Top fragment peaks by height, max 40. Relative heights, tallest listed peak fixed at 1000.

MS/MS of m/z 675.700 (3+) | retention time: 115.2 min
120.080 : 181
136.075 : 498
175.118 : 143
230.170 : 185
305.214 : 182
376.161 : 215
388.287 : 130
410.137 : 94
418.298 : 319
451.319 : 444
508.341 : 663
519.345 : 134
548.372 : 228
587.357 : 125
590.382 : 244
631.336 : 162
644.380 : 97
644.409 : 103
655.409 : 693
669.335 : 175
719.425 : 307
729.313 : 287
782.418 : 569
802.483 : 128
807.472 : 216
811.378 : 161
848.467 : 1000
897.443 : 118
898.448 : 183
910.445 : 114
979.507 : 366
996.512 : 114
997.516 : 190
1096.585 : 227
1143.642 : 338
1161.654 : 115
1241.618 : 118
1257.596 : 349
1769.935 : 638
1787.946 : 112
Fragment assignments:
ion	m/z
y1 +K[TMTpro]	451.319
y2 +G	508.341
y3 +F	655.409
b1 +[TMTpro]-I	418.298
b2 +T	519.345
b3 +A	590.382
b4 +E	719.425
b5 +E	848.467
b6 +M	979.507
b8 +YD	1257.596
internal MYD	410.137
imm F	120.080
imm Y	136.075
whole tag	305.214
ID: [TMTpro]-ITAEEMYDIFGK[TMTpro], probability 99%
Elemental formula: C80[13C]14H147N15[15N]4O27S
Explained intensity: 51%
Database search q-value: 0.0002
Measured neutral mass: 2024.078 Da

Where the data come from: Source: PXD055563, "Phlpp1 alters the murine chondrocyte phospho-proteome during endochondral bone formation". The biological source of the sample is Mus musculus. Recorded for this sample: material: chondrocytes; extract: phosphopeptide enriched (Fe-NTA); fraction: 08. The protein sample was treated with trypsin for digestion. Mass spectrometer: Orbitrap Fusion Lumos.